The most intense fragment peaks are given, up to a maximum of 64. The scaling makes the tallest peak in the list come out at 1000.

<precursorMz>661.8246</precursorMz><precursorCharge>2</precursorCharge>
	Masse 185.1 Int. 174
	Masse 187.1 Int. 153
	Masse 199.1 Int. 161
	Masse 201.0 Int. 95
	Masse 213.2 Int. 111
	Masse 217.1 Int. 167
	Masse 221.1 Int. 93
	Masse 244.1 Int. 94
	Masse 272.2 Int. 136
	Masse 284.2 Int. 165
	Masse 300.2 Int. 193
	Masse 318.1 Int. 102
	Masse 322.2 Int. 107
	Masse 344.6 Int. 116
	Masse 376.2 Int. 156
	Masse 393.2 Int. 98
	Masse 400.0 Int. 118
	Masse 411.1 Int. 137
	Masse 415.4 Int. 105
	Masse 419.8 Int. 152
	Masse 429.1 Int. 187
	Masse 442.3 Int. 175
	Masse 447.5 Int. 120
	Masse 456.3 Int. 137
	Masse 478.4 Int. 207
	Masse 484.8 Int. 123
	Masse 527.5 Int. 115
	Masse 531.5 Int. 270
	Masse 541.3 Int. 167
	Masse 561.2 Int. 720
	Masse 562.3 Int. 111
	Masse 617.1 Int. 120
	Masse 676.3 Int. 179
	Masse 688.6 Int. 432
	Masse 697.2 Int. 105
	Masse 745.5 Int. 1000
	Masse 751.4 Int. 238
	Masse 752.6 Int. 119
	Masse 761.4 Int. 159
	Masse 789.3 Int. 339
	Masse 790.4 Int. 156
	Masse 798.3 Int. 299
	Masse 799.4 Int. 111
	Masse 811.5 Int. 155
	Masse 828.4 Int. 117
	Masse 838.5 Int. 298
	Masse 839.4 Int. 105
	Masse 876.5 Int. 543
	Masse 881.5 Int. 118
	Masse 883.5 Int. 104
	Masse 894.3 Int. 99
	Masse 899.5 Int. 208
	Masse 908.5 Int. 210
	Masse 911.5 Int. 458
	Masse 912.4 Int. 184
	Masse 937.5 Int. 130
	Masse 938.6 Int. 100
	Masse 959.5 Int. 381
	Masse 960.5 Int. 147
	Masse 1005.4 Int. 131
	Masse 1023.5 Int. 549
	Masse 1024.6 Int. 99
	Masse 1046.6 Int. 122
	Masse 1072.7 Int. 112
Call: ETSEMGPLGVFR
Posterior probability: 0.99
Molecular formula: C57H91N15O19S; Monoisotopic mass: 1321.6336 Da; Error: +0.8 ppm; Intensity explained: 24%; Bonds covered: 6 of 11; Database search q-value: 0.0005; Protein match: Disks large-associated protein 5 (Dlgap5, Q8K4R9); Organism: Mus musculus; Precursor neutral mass: 1321.635 Da
Fragment matches: b2-H2O = 213.2 | b3-H2O = 300.2 | b3 = 318.1 | y2 = 322.2 | b4-H2O = 429.1 | y4 = 478.4 | y6 = 688.6 | y7 = 745.5 | y8 = 876.5 | y9 = 1005.4

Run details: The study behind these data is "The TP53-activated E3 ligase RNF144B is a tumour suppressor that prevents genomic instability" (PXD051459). The sample was prepared from Mus musculus. Conditions of this sample: material: oncogene-expressing (E1A, HRas G12V) mouse embryonic fibroblasts; genotype: control shRNA (Renilla); medium: DMEM with 10% FBS. Proteins were subjected to digestion with trypsin. MS/MS on Orbitrap Eclipse, fragmentation by HCD. Fragments were measured at unit resolution, so match them within 0.5 m/z.